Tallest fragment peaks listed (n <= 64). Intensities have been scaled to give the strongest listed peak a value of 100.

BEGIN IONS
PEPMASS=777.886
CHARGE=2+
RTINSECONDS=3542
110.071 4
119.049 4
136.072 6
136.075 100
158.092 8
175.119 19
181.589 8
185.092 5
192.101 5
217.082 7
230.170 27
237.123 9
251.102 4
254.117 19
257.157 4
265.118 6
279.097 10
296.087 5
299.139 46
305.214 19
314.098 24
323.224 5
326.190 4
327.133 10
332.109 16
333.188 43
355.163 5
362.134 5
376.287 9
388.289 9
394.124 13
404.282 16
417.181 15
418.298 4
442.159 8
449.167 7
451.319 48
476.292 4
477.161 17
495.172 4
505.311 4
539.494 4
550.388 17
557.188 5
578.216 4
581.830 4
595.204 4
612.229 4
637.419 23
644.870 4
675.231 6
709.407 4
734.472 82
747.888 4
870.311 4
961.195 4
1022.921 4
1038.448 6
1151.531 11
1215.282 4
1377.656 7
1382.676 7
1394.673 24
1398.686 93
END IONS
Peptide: YYDDTYPSVK[TMTpro] (confidence 99%)
Elemental formula: C66[13C]7H104N12[15N]2O23
Share of listed intensity explained: 45%
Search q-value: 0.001
Order not fixed by the main ion series: T5-Y6
Annotation: {"imm Y": 136.08, "a2+": 299.14, "intact tag": 305.21, "internal-DDT-H2O": 314.10, "b2+": 327.13, "internal-DDT": 332.11, "internal-YDD": 394.12, "b3+": 442.16, "y1+": 451.32, "internal-YDDT": 495.17, "y2+": 550.39, "b4+": 557.19, "y3+": 637.42, "y4+": 734.47}

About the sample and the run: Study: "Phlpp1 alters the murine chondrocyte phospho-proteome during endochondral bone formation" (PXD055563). The analysed material came from Mus musculus. Sample details: material: chondrocytes; extract: total protein (unenriched); fraction: 03. Cleavage enzyme: trypsin. Instrument = Orbitrap Fusion Lumos.